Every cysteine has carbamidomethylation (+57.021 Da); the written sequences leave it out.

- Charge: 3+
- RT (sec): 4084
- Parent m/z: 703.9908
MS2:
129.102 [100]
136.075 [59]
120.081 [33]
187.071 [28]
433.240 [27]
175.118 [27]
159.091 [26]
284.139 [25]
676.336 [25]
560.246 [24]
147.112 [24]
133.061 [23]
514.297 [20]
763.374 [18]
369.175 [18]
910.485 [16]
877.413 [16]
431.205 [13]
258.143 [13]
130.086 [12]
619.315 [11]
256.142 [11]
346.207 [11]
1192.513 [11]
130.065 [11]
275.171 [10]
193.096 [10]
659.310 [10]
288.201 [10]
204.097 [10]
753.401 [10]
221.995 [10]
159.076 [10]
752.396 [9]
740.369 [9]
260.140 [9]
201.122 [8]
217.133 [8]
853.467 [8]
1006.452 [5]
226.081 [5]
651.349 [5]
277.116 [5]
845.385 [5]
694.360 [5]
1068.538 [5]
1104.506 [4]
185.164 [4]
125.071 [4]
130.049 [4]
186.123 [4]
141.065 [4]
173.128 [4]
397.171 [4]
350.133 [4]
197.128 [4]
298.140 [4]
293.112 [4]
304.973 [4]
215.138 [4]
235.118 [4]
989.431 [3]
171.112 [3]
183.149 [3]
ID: MKPWFEVGEENSGWSAQK - 0.99
Elemental formula: C95H136N24O29S
Precursor error: -5.7 ppm
Intensity explained: 49%
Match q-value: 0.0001
From protein: General vesicular transport factor p115 (Uso1, Q9Z1Z0)
Location: 259-276
Species: Mus musculus
Precursor neutral mass: 2108.951 Da
Residues whose order the peaks leave open: M1-K2, P3-V7, G8-E9
Fragment ions:
- y1+, 147.112
- y2+, 275.171
- y3+, 346.207
- y4+, 433.240
- y5+, 619.315
- y6+, 676.336
- y7+, 763.374
- y8+, 877.413
- y9+, 1006.452
- y11+, 1192.513
- b2+, 260.140
- b9+, 1104.506
- y1-H2O+, 129.102
- y1-NH3+, 130.086
- y2-NH3+, 258.143
- y6-NH3+, 659.310
- y9-NH3+, 989.431
- int PWF, 431.205
- int PWFE, 560.246
- F immonium, 120.081
- W immonium, 159.091

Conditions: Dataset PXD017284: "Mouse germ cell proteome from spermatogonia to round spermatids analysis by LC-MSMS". The sample was prepared from Mus musculus. Cleavage enzyme: trypsin. Instrument used: Q Exactive HF. Fragmentation used: HCD.